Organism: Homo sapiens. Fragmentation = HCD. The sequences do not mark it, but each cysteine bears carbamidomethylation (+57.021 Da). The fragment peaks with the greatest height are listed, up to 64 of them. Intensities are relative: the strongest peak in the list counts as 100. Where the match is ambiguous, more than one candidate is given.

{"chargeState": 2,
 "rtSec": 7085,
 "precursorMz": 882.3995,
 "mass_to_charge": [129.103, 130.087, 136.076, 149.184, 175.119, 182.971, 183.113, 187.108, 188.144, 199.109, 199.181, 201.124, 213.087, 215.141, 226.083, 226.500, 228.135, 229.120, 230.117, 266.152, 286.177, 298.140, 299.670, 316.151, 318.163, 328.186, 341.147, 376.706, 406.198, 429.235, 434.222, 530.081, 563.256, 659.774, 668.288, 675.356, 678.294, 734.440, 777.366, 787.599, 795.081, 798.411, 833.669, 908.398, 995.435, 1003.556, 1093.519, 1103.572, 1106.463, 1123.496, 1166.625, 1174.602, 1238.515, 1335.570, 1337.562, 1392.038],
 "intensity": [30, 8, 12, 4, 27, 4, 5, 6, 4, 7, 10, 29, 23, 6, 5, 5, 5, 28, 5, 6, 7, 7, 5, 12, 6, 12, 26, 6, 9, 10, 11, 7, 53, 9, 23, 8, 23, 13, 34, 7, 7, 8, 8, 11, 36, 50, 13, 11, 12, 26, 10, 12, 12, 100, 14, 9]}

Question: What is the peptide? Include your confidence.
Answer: LDVTPDQSMVDEGMAR (0.99)

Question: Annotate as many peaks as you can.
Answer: 1335.57: y12 | 563.26: y5 | 995.44: y9 | 777.37: y7 | 201.12: a2 | 229.12: b2 | 175.12: y1 | 1123.50: y10 | 341.15: int. PDQ | 213.09: int. PD | 678.29: y6 | 668.29: y12^2+ | 328.19: b3 | 1106.46: y10-NH3 | 1238.52: y11 | 316.15: int. DVT | 908.40: y8 | 434.22: y4 | 429.24: b4 | 659.77: y12-NH3^2+ | 298.14: int. DVT-H2O | 199.11: int. TP